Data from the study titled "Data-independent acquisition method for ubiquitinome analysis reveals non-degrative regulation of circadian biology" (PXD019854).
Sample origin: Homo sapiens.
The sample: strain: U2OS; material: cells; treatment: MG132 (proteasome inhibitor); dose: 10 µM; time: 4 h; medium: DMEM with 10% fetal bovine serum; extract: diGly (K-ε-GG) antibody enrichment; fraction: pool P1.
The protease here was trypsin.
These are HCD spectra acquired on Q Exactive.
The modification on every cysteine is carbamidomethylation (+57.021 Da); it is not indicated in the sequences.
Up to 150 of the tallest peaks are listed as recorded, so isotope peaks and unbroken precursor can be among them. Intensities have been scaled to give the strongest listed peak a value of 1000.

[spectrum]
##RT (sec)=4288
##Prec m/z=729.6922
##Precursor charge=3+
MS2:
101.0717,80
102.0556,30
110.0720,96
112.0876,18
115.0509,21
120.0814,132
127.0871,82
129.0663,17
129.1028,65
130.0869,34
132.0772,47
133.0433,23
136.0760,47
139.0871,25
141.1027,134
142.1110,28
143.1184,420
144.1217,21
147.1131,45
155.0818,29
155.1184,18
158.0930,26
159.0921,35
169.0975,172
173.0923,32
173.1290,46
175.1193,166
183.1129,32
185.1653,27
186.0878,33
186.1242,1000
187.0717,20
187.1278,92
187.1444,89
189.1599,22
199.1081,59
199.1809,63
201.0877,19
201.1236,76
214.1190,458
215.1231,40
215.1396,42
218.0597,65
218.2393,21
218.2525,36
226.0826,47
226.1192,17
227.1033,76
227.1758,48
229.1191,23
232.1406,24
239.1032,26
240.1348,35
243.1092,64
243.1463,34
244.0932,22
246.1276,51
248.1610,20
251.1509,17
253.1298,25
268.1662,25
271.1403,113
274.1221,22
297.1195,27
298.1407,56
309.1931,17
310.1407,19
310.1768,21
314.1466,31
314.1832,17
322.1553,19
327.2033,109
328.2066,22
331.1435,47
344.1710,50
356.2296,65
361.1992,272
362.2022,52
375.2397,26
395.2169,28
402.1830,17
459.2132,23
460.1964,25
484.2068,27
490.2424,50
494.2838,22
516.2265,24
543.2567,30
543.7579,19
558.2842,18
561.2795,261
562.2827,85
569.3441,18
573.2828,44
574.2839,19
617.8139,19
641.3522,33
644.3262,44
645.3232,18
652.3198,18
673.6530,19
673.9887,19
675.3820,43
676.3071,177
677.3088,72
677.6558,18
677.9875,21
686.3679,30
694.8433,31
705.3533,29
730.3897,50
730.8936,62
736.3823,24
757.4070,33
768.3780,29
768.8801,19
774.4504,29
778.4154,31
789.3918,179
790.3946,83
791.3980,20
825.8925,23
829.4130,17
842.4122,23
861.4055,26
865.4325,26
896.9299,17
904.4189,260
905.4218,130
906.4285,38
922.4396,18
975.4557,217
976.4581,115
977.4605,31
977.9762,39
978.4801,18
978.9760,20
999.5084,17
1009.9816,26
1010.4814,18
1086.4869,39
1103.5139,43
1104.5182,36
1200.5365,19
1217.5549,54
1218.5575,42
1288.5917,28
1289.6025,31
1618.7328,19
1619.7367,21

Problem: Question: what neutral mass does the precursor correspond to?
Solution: 2186.055 Da, i.e. (m/z − 1.00728) × 3.

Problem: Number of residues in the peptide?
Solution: Number of residues: 18.

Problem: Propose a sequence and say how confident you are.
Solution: NVLK[+114.0429]GCLANQADLDAEWR
Confidence: very high, 99%

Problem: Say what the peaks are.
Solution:
101.0717,immonium Q
102.0556,immonium E
112.0876,immonium R-NH3
133.0433,immonium C(cam)
158.0930,y1-NH3
159.0921,immonium W
173.0923,AE-CO internal
175.1193,y1
186.0878,AN internal
186.1242,a2
187.0717,AD internal
187.1278,a2 iso1
201.0877,AE internal
201.1236,DL-CO internal
214.1190,b2
215.1231,b2 iso1
218.0597,GC internal
229.1191,DL internal
243.1092,NQ internal
246.1276,CL-CO internal
274.1221,CL internal
309.1931,b3-H2O
310.1768,b3-NH3
314.1466,ANQ internal
327.2033,b3
328.2066,b3 iso1
331.1435,GCL internal
344.1710,y2-NH3
356.2296,LK[+114.0429] internal
361.1992,y2
362.2022,y2 iso1
402.1830,GCLA internal
460.1964,K[+114.0429]GC internal
490.2424,y3
543.2567,y9-H2O^2
543.7579,y9-H2O^2 iso1
561.2795,y4
562.2827,y4 iso1
569.3441,b4
573.2828,LK[+114.0429]GC internal
574.2839,LK[+114.0429]GC internal iso1
676.3071,y5
677.3088,y5 iso1
768.3780,b6-H2O
789.3918,y6
790.3946,y6 iso1
791.3980,y6 iso2
904.4189,y7
905.4218,y7 iso1
906.4285,y7 iso2
975.4557,y8
976.4581,y8 iso1
977.4605,y8 iso2
1086.4869,y9-NH3
1103.5139,y9
1104.5182,y9 iso1
1200.5365,y10-NH3
1217.5549,y10
1218.5575,y10 iso1
1288.5917,y11
1289.6025,y11 iso1
1618.7328,y14
1619.7367,y14 iso1

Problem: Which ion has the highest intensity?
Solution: The ion at m/z 186.1242 is a2, corresponding to the first 2 residues (NV), charge 1+, minus CO.

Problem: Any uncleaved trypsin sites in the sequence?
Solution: There are none.

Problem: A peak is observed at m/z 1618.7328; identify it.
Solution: m/z: 1618.7328 | Ion: y14 | Description: the last 14 residues (GCLANQADLDAEWR), charge 1+